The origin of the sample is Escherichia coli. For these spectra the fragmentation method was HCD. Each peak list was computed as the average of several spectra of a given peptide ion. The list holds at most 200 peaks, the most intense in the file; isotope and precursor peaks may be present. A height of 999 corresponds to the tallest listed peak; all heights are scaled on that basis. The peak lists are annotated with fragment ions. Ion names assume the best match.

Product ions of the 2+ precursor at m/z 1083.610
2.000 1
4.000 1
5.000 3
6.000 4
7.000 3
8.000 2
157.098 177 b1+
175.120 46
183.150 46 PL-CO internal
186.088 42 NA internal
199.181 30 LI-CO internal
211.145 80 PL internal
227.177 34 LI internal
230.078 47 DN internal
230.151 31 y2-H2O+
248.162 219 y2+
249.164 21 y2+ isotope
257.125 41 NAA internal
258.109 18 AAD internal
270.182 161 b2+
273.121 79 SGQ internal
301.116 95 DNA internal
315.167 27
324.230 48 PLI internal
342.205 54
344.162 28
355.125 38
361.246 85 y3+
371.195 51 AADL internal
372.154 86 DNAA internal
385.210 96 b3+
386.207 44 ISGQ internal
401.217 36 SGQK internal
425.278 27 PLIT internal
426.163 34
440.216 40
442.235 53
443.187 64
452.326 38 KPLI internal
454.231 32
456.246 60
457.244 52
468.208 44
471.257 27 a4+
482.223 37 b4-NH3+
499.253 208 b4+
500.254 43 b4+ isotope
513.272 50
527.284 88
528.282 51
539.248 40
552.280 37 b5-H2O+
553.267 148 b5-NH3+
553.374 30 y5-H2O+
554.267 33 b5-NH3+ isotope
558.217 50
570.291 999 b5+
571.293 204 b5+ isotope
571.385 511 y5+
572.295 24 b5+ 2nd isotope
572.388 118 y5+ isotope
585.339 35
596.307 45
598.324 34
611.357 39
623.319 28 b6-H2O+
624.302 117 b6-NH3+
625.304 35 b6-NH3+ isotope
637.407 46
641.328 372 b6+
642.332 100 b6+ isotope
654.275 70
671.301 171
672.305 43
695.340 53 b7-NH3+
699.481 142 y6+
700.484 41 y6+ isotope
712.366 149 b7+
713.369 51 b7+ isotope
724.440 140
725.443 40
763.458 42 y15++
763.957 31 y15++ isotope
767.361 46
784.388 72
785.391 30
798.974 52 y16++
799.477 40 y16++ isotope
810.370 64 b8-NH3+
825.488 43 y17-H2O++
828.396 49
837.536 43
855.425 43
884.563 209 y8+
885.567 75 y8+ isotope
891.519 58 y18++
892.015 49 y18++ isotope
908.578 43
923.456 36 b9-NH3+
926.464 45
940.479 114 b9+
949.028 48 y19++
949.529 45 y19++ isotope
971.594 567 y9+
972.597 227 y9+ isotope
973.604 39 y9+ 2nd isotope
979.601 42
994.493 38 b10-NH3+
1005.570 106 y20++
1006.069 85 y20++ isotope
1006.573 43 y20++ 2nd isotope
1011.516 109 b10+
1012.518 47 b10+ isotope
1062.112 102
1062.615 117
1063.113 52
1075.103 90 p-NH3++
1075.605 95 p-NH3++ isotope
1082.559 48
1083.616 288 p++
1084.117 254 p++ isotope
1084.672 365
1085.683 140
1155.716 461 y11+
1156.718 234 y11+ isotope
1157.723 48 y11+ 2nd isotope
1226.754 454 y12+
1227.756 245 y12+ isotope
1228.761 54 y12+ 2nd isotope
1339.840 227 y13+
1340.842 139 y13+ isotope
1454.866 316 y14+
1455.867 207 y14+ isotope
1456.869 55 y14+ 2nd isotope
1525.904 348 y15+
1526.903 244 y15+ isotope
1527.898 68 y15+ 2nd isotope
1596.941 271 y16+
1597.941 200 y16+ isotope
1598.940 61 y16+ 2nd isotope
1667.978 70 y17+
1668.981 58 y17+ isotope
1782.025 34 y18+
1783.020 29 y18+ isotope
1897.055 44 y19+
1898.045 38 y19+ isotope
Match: [+43.0058]-LLDNAAADLAAISGQKPLITK, near certain
Chemical formula: C95H164N26O31 | Matched intensity: 81% | Cleavages seen: 16 of 20 | From protein: Large ribosomal subunit protein uL5 (rplE, P62399) | Location: 49-69 | Species: Escherichia coli | Residues whose order the peaks leave open: A11-I12, G14-Q15, P17-L18, T20-K21